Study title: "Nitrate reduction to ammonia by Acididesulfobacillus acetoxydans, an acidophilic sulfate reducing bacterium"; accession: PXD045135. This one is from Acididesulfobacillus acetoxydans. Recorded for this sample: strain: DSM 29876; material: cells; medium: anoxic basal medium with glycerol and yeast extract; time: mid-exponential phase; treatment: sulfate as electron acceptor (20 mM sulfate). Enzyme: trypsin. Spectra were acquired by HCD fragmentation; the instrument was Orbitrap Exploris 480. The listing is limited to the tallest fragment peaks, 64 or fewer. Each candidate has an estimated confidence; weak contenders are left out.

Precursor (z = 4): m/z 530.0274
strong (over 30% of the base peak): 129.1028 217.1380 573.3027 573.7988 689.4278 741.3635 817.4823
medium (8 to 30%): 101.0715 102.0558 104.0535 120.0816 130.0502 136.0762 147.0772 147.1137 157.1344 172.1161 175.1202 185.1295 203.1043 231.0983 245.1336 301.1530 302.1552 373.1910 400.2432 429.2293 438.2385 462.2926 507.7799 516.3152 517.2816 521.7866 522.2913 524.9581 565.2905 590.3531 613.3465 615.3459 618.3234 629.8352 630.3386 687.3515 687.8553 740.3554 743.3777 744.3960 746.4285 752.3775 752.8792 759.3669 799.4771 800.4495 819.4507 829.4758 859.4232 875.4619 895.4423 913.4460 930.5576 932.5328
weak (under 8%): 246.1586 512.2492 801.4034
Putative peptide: KGITSQEDLMNRINTGSPR
Posterior probability: 0.90
PTMs: none | Monoisotopic mass: 2116.0695 Da | Precursor mass error: +5.2 ppm | Backbone bonds with an ion: 8 of 18 | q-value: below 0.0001 | Neutral mass: 2116.080 Da
Fragment assignments:
y1	175.1202
y5	517.2816
y9++	507.7799
y10++	573.3027
b6	615.3459
b7	744.3960
b8	859.4232
b12++	687.3515
Imm-Q	101.0715
Imm-E	102.0558
Imm-M	104.0535
b12++ isotope	687.8553